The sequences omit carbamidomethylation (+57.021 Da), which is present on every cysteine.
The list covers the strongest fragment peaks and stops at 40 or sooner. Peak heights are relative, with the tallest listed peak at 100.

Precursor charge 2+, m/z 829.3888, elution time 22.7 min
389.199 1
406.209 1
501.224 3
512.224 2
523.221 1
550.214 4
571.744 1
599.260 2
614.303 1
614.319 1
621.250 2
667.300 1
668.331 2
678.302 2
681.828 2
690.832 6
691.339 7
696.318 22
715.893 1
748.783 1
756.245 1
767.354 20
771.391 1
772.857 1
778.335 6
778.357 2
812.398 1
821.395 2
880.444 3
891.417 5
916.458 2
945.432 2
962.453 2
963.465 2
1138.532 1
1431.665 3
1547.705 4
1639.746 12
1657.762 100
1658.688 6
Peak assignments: 599.26 (y5); 696.32 (y6); 767.35 (y7); 880.44 (y8); 690.83 (y12++); 406.21 (b3); 778.34 (b6); 891.42 (b7); 962.45 (b8); 678.30 (y6-H2O); 681.83 (y12-H2O++); 945.43 (b8-NH3); 1657.76 (precursor); 550.21 (internal PSYSD); 691.34 (y12++ iso1)
Peptide: NYKDEQIAPSYSDK (prob. 0.90)
Modifications: none | Monoisotopic mass: 1656.7631 Da | Precursor error: -0.1 ppm | Bonds covered: 6 of 13 | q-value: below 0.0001 | Observed mass: 1656.763 Da | Stretches of unproven order: N1-Y2, D4-Q6, S10-K14

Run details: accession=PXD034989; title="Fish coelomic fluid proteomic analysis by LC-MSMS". Digestion of the proteins employed trypsin. Spectra from timsTOF Pro.